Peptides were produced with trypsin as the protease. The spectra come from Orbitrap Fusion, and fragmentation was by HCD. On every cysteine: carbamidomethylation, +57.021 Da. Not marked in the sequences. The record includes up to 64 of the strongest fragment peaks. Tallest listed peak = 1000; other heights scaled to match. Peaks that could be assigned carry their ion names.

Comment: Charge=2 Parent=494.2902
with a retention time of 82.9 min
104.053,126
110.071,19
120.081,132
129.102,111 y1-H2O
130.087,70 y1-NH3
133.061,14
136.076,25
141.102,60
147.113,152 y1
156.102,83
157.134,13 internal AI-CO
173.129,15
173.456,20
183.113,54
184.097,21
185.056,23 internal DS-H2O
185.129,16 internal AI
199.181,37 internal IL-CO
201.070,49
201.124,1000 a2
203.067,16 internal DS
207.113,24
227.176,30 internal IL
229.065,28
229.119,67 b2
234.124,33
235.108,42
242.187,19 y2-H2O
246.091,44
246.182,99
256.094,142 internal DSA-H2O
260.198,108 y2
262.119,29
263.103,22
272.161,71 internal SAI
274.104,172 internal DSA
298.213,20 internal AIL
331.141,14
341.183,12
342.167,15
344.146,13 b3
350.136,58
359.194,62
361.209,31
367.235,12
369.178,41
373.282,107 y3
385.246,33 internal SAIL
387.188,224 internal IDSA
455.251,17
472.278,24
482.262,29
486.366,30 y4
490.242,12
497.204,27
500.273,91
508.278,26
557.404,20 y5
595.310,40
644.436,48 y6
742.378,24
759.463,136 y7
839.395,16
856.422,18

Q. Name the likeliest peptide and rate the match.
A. DIDSAILLK
Certainty: 0.99
Alternatives: none in contention
Apparently also in the isolation window: MNFSFDVK, 2+, precursor 494.23. Ions: b2 246.091, y2 246.182, y3 361.209, y4 508.278, y5 595.310, y6 742.378, y7 856.422